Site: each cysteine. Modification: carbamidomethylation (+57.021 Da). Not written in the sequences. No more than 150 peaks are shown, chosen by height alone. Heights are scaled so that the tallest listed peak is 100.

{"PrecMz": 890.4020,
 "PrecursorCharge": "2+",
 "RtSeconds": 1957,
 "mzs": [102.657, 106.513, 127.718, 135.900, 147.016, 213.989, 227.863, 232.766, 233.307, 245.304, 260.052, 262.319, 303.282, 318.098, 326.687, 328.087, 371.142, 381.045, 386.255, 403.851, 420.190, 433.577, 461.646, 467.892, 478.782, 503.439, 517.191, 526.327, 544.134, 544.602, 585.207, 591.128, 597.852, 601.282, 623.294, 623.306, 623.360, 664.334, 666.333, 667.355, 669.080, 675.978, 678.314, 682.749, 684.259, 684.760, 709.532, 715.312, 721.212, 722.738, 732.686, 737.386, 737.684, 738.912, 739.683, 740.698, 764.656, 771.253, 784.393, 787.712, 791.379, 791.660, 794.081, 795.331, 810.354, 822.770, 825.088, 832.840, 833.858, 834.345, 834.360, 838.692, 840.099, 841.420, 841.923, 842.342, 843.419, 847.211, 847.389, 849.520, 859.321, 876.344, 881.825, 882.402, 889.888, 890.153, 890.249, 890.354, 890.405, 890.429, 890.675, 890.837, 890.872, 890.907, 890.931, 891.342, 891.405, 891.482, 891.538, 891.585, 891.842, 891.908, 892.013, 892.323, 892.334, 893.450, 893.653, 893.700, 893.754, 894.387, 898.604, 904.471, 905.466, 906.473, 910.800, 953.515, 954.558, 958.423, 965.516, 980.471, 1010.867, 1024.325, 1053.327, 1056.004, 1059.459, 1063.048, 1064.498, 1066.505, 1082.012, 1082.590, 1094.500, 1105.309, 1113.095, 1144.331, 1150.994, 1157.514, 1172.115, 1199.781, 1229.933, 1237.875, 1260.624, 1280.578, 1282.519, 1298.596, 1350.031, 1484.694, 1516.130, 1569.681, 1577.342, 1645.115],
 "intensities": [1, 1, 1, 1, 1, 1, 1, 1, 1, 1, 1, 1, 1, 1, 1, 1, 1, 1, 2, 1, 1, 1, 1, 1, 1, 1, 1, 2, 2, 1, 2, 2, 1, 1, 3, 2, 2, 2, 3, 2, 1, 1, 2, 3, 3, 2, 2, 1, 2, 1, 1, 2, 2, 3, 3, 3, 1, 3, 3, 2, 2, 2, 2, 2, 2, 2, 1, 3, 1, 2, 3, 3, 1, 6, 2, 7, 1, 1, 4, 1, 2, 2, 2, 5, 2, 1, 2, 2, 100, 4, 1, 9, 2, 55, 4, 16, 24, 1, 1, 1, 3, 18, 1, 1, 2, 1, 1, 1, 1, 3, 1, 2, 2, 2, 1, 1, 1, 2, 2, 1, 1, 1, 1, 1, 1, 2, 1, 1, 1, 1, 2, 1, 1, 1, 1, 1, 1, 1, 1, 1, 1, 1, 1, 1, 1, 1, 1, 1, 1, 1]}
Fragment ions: 623.29: y5; 904.47: y8; 1064.50: y9; 1569.68: y14; 833.86: y15^2; 601.28: b6; 876.34: b8; 1157.51: b11; 841.42: precursor-H3PO4^2; 890.41: precursor^2; 841.92: precursor-H3PO4^2 M+1
Sequence: LPSTSDDCPAIGT(ph)PLR
Assignment confidence: strong
Mods: phosphorylation on T13
Precursor error: -0.9 ppm
Share of listed intensity explained: 28%
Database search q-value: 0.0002
Order taken from the database: S3-D6, P9-I11, G12-R16

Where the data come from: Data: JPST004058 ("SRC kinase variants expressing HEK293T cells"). Organism(s): Homo sapiens. Experimental condition: strain: HEK293T; material: cell lysate; extract: TiO2 phosphopeptide enrichment. Protease for the digest: trypsin.